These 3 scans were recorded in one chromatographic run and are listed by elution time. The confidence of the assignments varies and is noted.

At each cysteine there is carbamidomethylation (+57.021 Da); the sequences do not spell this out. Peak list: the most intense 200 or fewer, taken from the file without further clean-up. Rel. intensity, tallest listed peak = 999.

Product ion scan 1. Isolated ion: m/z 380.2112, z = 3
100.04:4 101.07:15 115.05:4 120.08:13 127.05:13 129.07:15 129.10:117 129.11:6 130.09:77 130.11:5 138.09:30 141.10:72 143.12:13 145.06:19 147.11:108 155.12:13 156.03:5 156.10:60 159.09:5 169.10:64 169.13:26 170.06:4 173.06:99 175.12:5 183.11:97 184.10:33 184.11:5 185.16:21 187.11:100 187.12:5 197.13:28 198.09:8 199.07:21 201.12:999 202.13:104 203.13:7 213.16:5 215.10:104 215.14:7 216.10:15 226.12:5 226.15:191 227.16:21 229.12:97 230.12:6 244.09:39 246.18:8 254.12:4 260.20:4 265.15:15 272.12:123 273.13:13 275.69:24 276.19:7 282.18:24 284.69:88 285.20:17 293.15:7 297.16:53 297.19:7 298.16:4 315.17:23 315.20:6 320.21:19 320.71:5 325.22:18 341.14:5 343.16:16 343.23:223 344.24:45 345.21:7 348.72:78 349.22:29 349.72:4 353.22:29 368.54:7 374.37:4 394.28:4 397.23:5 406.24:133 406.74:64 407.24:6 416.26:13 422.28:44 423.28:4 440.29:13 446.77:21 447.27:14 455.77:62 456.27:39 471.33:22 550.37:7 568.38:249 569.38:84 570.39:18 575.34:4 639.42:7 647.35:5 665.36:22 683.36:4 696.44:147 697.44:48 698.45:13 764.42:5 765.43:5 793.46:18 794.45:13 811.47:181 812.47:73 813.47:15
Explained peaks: none
Assignment: unassigned
Precursor neutral mass: 1137.612 Da

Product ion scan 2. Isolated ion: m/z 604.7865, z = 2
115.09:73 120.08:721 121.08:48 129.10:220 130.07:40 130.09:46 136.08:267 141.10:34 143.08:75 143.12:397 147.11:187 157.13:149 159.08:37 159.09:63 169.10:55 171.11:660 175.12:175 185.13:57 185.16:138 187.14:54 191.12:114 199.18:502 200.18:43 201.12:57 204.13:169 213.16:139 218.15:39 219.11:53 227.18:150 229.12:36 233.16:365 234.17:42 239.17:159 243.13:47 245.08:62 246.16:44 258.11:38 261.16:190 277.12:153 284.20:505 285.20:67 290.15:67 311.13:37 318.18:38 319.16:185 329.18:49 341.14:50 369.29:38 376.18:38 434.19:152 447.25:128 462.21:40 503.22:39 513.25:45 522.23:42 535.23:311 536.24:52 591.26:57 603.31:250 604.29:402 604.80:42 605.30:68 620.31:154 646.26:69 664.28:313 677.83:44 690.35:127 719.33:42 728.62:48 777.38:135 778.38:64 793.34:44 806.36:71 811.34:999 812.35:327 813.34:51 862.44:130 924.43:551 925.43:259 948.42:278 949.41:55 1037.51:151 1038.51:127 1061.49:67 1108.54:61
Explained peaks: 147.11 -> y1 +K; 218.15 -> y2 +A; 462.21 -> y4 +DE; 591.26 -> y5 +E; 948.42 -> y8 +DEL; 1061.49 -> y9 +L; 261.16 -> b2 +FL; 376.18 -> b3 +D; 129.10 -> y1-H2O; 130.09 -> y1-NH3; 201.12 -> y2-NH3; 329.18 -> y3-H2O; 233.16 -> a2; 120.08 -> imm(F); 121.08 -> imm(F)+i; 234.17 -> a2+i
Assignment: FLDELEDEAK
Confidence in the match: 90%
Precursor neutral mass: 1207.558 Da; Stretches of unproven order: E4-L5, D7-E8

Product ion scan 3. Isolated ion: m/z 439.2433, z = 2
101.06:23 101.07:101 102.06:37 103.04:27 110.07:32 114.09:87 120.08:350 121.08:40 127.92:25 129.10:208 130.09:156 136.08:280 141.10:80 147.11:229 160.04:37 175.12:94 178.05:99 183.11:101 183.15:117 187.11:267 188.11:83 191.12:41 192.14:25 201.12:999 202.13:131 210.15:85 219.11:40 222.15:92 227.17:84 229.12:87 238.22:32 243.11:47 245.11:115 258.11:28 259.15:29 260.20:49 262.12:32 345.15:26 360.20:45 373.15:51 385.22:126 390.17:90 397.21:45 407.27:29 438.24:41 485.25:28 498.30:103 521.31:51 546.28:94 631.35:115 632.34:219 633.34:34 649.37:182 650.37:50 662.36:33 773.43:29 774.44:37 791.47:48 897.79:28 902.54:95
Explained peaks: 147.11 -> y1 +K; 260.20 -> y2 +L; 407.27 -> y3 +F; 521.31 -> y4 +N; 649.37 -> y5 +Q; 229.12 -> b2 +DL; 129.10 -> y1-H2O; 130.09 -> y1-NH3; 632.34 -> y5-NH3; 201.12 -> a2; 243.11 -> internal-QN; 262.12 -> internal-NF; 390.17 -> internal-QNF; 101.07 -> imm(Q); 120.08 -> imm(F); 121.08 -> imm(F)+i; 202.13 -> a2+i; 633.34 -> y5-NH3+i; 650.37 -> y5+i
Assignment: DLQNFLK
Confidence in the match: 90%
Precursor neutral mass: 876.472 Da; Stretches of unproven order: D1-L2

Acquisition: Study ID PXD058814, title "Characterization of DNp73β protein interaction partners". Origin (species): Homo sapiens. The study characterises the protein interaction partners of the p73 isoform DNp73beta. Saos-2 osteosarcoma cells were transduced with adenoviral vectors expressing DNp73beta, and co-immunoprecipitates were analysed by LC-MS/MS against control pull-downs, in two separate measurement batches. Co-IP eluted from Sepharose beads in SDS/DTT; reduction, alkylation, SP3 bead clean-up and overnight trypsin digestion; peptides separated on Ultimate 3000 nanoLC and analysed by data-dependent acquisition on Q Exactive instruments. Experimental condition: strain: Saos-2; material: cells; extract: co-immunoprecipitate. Proteolysis was carried out with trypsin. The peptide ions were fragmented by HCD; the mass spectrometer was Q Exactive HF.